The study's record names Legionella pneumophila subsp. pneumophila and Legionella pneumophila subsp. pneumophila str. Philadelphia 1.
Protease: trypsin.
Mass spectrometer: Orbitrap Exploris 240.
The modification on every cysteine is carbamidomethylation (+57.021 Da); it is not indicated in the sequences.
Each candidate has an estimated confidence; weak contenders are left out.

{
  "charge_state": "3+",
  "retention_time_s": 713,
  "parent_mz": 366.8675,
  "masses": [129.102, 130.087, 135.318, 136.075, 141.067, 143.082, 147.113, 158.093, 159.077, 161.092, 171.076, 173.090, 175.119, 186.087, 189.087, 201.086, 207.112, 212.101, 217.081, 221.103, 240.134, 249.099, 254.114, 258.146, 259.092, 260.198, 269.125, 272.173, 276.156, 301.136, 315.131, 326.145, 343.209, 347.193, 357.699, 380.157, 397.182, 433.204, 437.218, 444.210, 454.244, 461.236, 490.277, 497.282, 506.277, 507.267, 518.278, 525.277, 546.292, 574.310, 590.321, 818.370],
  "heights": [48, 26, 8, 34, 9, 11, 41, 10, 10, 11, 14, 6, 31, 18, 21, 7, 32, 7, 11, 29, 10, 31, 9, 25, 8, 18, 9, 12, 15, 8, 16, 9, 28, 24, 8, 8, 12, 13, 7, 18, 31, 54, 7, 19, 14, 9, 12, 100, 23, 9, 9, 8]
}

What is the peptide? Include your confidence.
  KPNGGAINAEK (prob. 99%)

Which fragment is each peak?
147.11	y1
276.16	y2
347.19	y3
461.24	y4
454.24	b5
525.28	b6
129.10	y1-H2O
130.09	y1-NH3
258.15	y2-H2O
444.21	y4-NH3
507.27	b6-H2O
497.28	a6
186.09	internal-GGA
269.13	internal-PNG
315.13	internal-NAE
326.15	internal-PNGG
397.18	internal-PNGGA

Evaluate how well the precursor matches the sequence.
Computed m/z 366.8683, giving -2.0 ppm error.

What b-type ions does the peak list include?
b5 and b6.

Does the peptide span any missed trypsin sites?
No site was missed.